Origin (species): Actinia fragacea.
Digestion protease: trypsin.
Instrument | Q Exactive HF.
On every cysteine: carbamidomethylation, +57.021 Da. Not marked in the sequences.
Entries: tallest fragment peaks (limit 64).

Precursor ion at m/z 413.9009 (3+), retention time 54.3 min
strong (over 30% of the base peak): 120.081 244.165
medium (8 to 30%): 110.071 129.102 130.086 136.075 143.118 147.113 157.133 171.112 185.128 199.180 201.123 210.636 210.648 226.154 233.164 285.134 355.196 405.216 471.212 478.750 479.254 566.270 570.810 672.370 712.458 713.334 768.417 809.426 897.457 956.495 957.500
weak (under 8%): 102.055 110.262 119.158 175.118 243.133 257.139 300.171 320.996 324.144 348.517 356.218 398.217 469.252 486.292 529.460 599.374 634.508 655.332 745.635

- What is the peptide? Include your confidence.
  VAIFHWLEPK (0.99)

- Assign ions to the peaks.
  [(147.11, "y1 +K"), (244.17, "y2 +P"), (486.29, "y4 +LE"), (672.37, "y5 +W"), (809.43, "y6 +H"), (405.22, "y6²⁺"), (956.50, "y7 +F"), (478.75, "y7²⁺"), (570.81, "y9²⁺ +AI"), (171.11, "b2 +VA"), (129.10, "y1-H2O"), (130.09, "y1-NH3"), (226.15, "y2-H2O"), (355.20, "y3-H2O"), (655.33, "y5-NH3"), (143.12, "a2"), (157.13, "int. AI-CO"), (185.13, "int. AI"), (243.13, "int. LE"), (257.14, "int. FH-CO"), (285.13, "int. FH"), (300.17, "int. WL"), (324.14, "int. HW"), (398.22, "int. IFH"), (469.25, "int. AIFH"), (471.21, "int. FHW"), (566.27, "int. HWLE"), (102.06, "E immonium"), (110.07, "H immonium"), (120.08, "F immonium"), (957.50, "y7 isotope")]

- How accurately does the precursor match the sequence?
  A theoretical m/z of 413.9010 puts the error at -0.2 ppm.

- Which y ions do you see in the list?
  y1, y2, y4, y5, y6, y7 and y9.

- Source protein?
  receptor protein-tyrosine kinase (LOC116300137, A0A6P8IBQ2, Actinia tenebrosa), residues 466 to 475.

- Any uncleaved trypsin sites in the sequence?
  It has none.